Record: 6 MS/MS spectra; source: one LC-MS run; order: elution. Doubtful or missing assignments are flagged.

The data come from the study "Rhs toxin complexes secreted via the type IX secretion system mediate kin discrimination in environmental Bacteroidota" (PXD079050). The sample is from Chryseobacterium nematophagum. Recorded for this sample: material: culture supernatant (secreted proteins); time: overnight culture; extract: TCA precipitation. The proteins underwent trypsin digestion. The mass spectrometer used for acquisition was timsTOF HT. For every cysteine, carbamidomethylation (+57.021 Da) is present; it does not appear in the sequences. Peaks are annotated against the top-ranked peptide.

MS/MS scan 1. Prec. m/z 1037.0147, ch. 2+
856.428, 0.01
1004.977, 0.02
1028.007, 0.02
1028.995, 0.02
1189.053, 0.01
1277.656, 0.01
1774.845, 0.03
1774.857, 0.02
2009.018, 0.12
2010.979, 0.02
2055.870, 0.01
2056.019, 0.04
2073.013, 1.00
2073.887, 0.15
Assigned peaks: y15 = 1774.845, parent-H2O^2 = 1028.007, parent = 2073.013
Putative peptide: NAIFGM(ox)FSGDKINETEKR
Confidence: possible
Measured neutral mass: 2072.015 Da

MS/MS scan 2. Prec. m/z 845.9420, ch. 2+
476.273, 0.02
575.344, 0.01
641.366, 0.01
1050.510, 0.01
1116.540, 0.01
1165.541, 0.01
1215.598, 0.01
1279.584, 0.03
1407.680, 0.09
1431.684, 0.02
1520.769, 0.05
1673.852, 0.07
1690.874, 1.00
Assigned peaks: y4 = 476.273, y5 +V = 575.344, y9 = 1050.510, y10 +D = 1165.541, y11 +N = 1279.584, y12 +K = 1407.680, y13 +I = 1520.769, b6 = 641.366, b10 = 1116.540, b11 +V = 1215.598, b13 +TD = 1431.684, parent = 1690.874
Putative peptide: GLIKNDNTMEVTDLK
Confidence: confident
Modified residues: none; Calculated mass: 1689.8607 Da; Intensity explained: 95%; Measured neutral mass: 1689.869 Da

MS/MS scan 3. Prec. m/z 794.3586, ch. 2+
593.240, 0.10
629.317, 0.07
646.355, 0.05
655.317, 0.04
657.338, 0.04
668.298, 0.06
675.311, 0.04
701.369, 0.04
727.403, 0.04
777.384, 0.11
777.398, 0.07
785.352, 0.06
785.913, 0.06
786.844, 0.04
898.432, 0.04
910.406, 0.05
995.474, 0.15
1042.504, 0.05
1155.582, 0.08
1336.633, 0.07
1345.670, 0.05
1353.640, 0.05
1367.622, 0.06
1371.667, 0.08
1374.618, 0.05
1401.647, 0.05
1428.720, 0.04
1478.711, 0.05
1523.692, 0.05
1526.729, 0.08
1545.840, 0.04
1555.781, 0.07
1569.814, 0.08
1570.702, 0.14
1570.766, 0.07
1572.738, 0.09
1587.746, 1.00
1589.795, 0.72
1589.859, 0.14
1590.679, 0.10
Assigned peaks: y6 = 646.355, y7 +M = 777.398, y9 +SM = 995.474, y12 +MNI = 1353.640, b5 = 593.240, parent-H2O^2 = 785.352
Putative peptide: M(ox)SMNISMMGNTVQK
Confidence: likely
Other candidates: MSM(ox)NISMMGNTVQK (unlikely)
Positional isomers that this scan does not fully resolve.
Measured neutral mass: 1586.703 Da

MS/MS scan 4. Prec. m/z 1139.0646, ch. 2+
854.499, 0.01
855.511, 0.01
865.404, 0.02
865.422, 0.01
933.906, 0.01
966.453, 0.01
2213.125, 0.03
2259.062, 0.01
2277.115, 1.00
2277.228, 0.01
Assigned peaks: y8 = 865.404, y9 +T = 966.453, y16^2 = 933.906, b8 = 854.499, parent = 2277.115
Putative peptide: IALIKAEDM(ox)YFTPEQYGGSK
Confidence: possible
Measured neutral mass: 2276.115 Da

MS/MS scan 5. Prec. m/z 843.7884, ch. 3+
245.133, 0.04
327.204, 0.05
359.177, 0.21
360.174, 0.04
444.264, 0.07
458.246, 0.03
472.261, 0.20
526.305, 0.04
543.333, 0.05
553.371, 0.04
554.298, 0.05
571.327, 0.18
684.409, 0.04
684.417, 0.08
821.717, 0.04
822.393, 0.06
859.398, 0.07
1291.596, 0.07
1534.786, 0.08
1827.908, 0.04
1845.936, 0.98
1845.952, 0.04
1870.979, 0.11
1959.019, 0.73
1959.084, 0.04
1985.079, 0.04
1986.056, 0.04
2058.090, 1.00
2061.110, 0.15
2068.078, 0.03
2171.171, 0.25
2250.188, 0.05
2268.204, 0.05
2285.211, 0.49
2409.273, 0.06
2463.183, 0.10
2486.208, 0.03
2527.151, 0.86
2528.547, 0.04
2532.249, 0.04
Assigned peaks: y14 = 1534.786, y17 +PVD = 1845.936, y18 +L = 1959.019, y19 +V = 2058.090, y20 +I = 2171.171, y21 +N = 2285.211, b2 +MI = 245.133, b3 +N = 359.177, b4 +I = 472.261, b5 +V = 571.327, b6 +L = 684.409, y17-H2O = 1827.908, y21-NH3 = 2268.204, b5-NH3 = 554.298, a4 = 444.264, a5 = 543.333, int(NIV) = 327.204
Putative peptide: MINIVLPVDFGDRSEQLVDAAVK
Confidence: probable
Modified residues: none; Calculated mass: 2528.3309 Da; Intensity explained: 68%; Measured neutral mass: 2528.343 Da

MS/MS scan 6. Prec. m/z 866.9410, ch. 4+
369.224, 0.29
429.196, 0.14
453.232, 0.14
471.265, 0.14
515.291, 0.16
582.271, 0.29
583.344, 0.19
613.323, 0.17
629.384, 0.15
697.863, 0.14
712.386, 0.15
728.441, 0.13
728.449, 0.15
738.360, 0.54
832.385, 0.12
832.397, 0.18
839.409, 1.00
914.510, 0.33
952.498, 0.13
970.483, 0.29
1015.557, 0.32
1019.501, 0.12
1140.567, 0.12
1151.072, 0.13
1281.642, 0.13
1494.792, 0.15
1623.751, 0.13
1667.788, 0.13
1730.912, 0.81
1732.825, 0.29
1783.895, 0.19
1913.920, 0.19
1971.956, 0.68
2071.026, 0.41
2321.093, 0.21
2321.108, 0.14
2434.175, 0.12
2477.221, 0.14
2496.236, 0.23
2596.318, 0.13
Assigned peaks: y3 +MFR = 453.232, y4 +E = 582.271, y6 +GV = 738.360, y7 +T = 839.409, y8 +I = 952.498, y10 +ST = 1140.567, y16 = 1783.895, y18 +GM = 1971.956, y19 +V = 2071.026, b6 = 583.344, b10 = 970.483, b13 +PVD = 1281.642, y23-H2O = 2477.221, b25-NH3 = 2496.236
Putative peptide: IEAGVINTGDPVDIVGMGDEKLTSTITGVEMFR
Confidence: probable
Modified residues: none; Calculated mass: 3463.7215 Da; Intensity explained: 47%; Measured neutral mass: 3463.735 Da